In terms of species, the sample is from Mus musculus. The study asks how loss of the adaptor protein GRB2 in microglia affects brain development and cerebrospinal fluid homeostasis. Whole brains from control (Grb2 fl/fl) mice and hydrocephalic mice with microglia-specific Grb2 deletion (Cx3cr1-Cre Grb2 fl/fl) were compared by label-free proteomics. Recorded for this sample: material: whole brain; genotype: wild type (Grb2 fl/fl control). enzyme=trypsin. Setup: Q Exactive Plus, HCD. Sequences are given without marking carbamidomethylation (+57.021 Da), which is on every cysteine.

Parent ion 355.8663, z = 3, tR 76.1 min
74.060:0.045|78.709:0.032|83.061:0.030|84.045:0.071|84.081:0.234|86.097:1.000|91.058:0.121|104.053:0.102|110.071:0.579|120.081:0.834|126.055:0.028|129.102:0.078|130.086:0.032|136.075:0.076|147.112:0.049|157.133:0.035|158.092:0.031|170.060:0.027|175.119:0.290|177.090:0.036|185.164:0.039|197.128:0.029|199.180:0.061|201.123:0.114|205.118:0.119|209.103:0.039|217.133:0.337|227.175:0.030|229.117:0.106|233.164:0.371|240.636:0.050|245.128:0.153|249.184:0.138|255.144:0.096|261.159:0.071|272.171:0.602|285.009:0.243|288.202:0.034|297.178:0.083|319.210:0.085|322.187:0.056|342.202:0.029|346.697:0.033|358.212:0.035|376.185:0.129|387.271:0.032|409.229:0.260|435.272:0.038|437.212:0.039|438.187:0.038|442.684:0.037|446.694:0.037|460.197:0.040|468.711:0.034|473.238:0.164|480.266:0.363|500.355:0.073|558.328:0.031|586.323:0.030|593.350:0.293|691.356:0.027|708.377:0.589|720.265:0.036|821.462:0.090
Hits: {"PFLDLAHPR": "firm"}
Precursor error: +0.3 ppm; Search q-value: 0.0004; Protein match: ATP-binding cassette sub-family D member 3 (Abcd3, P55096); Taxon: Mus musculus; Neutral mass: 1064.577 Da
Peaks accounted for: 175.119 -> y1; 272.171 -> y2; 409.229 -> y3; 205.118 -> y3^2; 480.266 -> y4; 240.636 -> y4^2; 593.350 -> y5; 297.178 -> y5^2; 708.377 -> y6; 821.462 -> y7; 245.128 -> b2; 358.212 -> b3; 473.238 -> b4; 586.323 -> b5; 158.092 -> y1-NH3; 255.144 -> y2-NH3; 691.356 -> y6-NH3; 217.133 -> a2; 558.328 -> a5; 201.123 -> int(LD-CO); 209.103 -> int(AH); 229.117 -> int(LD); 233.164 -> int(FL-CO); 261.159 -> int(FL); 322.187 -> int(LAH); 342.202 -> int(LDL); 376.185 -> int(FLD); 437.212 -> int(DLAH); 86.097 -> imm(L/I); 110.071 -> imm(H); 120.081 -> imm(F)